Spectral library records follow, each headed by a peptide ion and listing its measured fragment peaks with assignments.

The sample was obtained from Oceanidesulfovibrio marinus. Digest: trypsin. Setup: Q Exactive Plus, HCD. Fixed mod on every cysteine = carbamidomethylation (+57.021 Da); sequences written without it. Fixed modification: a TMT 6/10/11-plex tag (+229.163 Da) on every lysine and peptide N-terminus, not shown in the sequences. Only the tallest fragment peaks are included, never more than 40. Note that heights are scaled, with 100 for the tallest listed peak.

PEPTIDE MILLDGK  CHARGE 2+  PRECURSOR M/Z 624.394
mz[120.081]=14
mz[187.089]=4
mz[215.085]=100
mz[230.170]=45 whole tag
mz[256.092]=5
mz[262.118]=6
mz[300.173]=21
mz[328.168]=69
mz[361.211]=11 b1
mz[376.275]=23 y1
mz[377.238]=4
mz[394.265]=8
mz[432.293]=5
mz[433.296]=90 y2
mz[447.242]=10
mz[474.294]=9 b2
mz[475.237]=11
mz[490.318]=22
mz[532.259]=12
mz[532.365]=15
mz[548.324]=6 y3
mz[561.355]=14
mz[567.311]=5
mz[587.379]=7 b3
mz[589.280]=13
mz[589.386]=48
mz[601.349]=5
mz[618.376]=58
mz[660.423]=13
mz[717.445]=29
mz[737.415]=7
mz[774.466]=47
mz[794.438]=6
mz[815.488]=12 b5
mz[921.535]=15
mz[996.494]=5
mz[1089.654]=5
mz[1090.657]=5
mz[1091.651]=5
mz[1136.561]=8
Reliability: 0.99

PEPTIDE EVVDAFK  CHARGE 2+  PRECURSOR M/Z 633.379
mz[110.071]=31
mz[120.081]=9 imm(F)
mz[136.076]=17
mz[175.119]=18
mz[176.159]=11
mz[220.255]=13
mz[230.170]=100 whole tag
mz[248.180]=34
mz[331.217]=17 a1
mz[333.187]=15
mz[359.212]=70 b1
mz[376.275]=55 y1
mz[430.286]=14 a2
mz[458.280]=45 b2
mz[473.327]=11
mz[523.344]=22 y2
mz[542.843]=10
mz[551.847]=11
mz[556.364]=15
mz[557.354]=25 b3
mz[573.309]=9
mz[578.274]=17
mz[587.333]=10
mz[594.380]=88 y3
mz[600.815]=9
mz[624.373]=12 precursor-H2O 2+
mz[627.401]=29
mz[628.405]=31
mz[672.375]=82 b4
mz[709.408]=27 y4
mz[741.491]=11
mz[743.415]=18 b5
mz[808.475]=29 y5
mz[890.481]=11 b6
mz[907.547]=23 y6
mz[1036.585]=14
mz[1058.493]=10
mz[1107.623]=49
mz[1108.624]=60
mz[1111.631]=25
Reliability: 0.99

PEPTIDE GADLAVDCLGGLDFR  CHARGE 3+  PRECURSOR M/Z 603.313
mz[120.081]=23 imm(F)
mz[133.043]=14 imm(C(cam))
mz[133.060]=10
mz[150.846]=9
mz[175.119]=17 y1
mz[220.251]=15
mz[229.166]=16
mz[230.170]=77 whole tag
mz[263.138]=14
mz[314.256]=19
mz[322.187]=58 y2
mz[329.192]=9
mz[342.251]=100
mz[349.243]=14
mz[376.275]=57
mz[377.238]=59
mz[433.296]=10
mz[447.312]=26
mz[473.256]=20 b3
mz[476.306]=56
mz[534.345]=19
mz[561.330]=10
mz[571.881]=19
mz[586.337]=27 b4
mz[589.391]=32
mz[617.418]=61
mz[646.411]=14
mz[657.376]=75 b5
mz[664.341]=50 y6
mz[700.380]=10
mz[730.503]=43
mz[759.496]=14
mz[777.423]=11 y7
mz[813.468]=13
mz[829.572]=28
mz[871.476]=20 b7
mz[976.641]=14
mz[1047.676]=20
mz[1048.677]=32
mz[1051.685]=27
Reliability: 0.99

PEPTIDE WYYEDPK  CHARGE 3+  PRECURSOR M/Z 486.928
mz[102.055]=16 imm(E)
mz[110.072]=5
mz[120.081]=21
mz[136.076]=56 imm(Y)
mz[157.133]=6
mz[183.113]=7
mz[227.066]=8
mz[230.170]=100 whole tag
mz[237.168]=50 y2 2+
mz[248.181]=5
mz[264.155]=6
mz[276.162]=8
mz[287.157]=5
mz[313.243]=7
mz[330.270]=8
mz[344.179]=5
mz[345.197]=5
mz[376.275]=45 y1
mz[386.259]=5
mz[413.729]=6
mz[416.249]=17 b1
mz[427.726]=8
mz[473.292]=21
mz[473.328]=65 y2
mz[474.239]=27
mz[490.318]=14
mz[501.287]=14
mz[551.318]=6 a2
mz[572.324]=8
mz[573.307]=18
mz[579.312]=41 b2
mz[586.375]=24
mz[603.403]=6
mz[657.413]=7
mz[687.351]=62
mz[700.382]=10
mz[742.376]=16 b3
mz[800.434]=11
mz[854.446]=6
mz[986.446]=6 b5
Reliability: 0.98

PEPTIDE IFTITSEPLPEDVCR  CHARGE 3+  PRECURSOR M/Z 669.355
mz[102.055]=25 imm(E)
mz[120.081]=6 imm(F)
mz[171.076]=11
mz[175.119]=11 y1
mz[183.149]=53 internal PL-CO
mz[199.071]=15 internal SE-H2O
mz[199.107]=7 internal EP-CO
mz[211.144]=20 internal PL
mz[217.082]=10 internal SE
mz[227.102]=9 internal EP
mz[230.170]=13 whole tag
mz[342.129]=7 internal PED
mz[343.254]=15 b1
mz[343.725]=7
mz[359.028]=9
mz[361.025]=11
mz[376.275]=12
mz[388.173]=55 y6 2+
mz[394.249]=10
mz[403.254]=10
mz[428.759]=14
mz[434.217]=23 y3
mz[437.765]=8
mz[490.322]=11 b2
mz[549.244]=17 y4
mz[556.365]=14
mz[573.359]=13 b3-H2O
mz[591.369]=49 b3
mz[678.287]=11 y5
mz[686.443]=7 b4-H2O
mz[704.453]=34 b4
mz[775.339]=100 y6
mz[787.490]=8 b5-H2O
mz[805.501]=20 b5
mz[874.523]=18 b6-H2O
mz[888.424]=8 y7
mz[892.534]=9 b6
mz[985.476]=56 y8
mz[1003.566]=12 b7-H2O
mz[1021.576]=27 b7
Reliability: 0.99

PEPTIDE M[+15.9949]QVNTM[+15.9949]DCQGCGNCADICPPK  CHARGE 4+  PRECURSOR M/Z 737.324
mz[133.043]=33 imm(C(cam))
mz[175.119]=10
mz[184.348]=7
mz[184.358]=5
mz[201.123]=6
mz[221.689]=11
mz[230.170]=19 whole tag
mz[237.167]=13 y2 2+
mz[248.180]=7
mz[285.192]=4
mz[285.694]=62 y3 2+
mz[295.103]=4
mz[332.101]=6 internal CGN
mz[347.101]=14 internal CAD
mz[365.710]=9 y4 2+
mz[376.275]=49 y1
mz[401.210]=7
mz[461.141]=4 internal DCQG
mz[473.328]=55 y2
mz[505.263]=7 b2
mz[523.343]=5
mz[532.240]=4
mz[570.380]=100 y3
mz[604.332]=21 b3
mz[673.436]=8
mz[701.691]=4
mz[704.907]=8
mz[705.384]=4
mz[713.805]=4
mz[715.716]=8
mz[716.400]=14
mz[718.376]=11 b4
mz[720.388]=16
mz[730.412]=23 y4
mz[735.221]=4
mz[819.422]=7 b5
mz[959.363]=5
mz[966.456]=5 b6
mz[1018.575]=4
mz[1081.484]=6 b7
Reliability: 0.99